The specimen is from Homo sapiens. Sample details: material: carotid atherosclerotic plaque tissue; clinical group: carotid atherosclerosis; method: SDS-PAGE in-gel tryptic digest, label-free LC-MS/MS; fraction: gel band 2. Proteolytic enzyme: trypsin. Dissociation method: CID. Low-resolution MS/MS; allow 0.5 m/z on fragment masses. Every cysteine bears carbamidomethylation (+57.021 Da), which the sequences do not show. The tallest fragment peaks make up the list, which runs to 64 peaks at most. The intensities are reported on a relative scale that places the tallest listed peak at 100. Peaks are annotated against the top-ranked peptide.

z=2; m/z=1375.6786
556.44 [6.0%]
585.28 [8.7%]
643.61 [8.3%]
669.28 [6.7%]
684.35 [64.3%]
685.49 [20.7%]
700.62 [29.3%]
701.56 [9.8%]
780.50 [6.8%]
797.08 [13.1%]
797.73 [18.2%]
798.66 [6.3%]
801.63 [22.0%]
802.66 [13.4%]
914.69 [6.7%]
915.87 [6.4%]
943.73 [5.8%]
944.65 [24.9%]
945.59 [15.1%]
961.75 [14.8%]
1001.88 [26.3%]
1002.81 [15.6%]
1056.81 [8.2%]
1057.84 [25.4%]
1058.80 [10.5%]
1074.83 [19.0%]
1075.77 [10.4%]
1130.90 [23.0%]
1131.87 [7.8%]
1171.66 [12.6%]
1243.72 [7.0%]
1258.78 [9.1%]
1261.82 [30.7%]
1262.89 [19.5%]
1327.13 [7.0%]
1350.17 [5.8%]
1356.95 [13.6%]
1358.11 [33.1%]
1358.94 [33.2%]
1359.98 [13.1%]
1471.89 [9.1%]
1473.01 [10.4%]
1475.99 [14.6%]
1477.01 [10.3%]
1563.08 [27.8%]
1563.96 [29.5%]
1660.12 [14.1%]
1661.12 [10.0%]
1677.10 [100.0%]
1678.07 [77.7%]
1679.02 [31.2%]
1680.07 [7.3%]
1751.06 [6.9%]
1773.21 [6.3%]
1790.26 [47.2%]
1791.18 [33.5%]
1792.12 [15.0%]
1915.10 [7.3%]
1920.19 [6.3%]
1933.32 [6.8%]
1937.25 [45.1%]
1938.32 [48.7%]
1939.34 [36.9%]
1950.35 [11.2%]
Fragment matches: no ion series assigned
Hits: unidentified
Neutral mass: 2749.343 Da